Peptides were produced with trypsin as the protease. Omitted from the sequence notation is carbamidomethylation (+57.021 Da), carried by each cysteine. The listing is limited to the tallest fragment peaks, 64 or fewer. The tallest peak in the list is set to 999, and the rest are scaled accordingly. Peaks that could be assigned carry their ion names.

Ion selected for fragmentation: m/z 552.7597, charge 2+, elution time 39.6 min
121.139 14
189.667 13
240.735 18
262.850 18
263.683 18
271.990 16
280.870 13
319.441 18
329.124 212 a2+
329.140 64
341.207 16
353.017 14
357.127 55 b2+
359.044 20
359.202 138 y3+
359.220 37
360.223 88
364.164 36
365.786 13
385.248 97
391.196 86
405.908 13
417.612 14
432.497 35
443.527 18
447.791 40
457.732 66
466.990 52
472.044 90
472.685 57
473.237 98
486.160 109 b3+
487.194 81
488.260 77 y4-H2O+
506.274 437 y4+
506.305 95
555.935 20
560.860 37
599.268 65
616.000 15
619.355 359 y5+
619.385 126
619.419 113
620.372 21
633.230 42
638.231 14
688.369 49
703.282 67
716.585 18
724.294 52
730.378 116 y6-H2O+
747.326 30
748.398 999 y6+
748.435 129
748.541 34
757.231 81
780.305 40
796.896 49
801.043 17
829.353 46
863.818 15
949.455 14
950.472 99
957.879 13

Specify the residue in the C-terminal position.
R, arginine.

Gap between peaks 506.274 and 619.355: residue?
They sit 113.081 apart, and that matches leucine or isoleucine (L/I) (residue mass 113.084).

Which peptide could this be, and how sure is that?
Y(ph)IEIFPSR, 0.98

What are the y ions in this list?
y3, y4, y5 and y6.

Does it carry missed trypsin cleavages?
The peptide contains none.

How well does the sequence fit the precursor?
The calculated value is m/z 552.7599, and the resulting error is -0.4 ppm.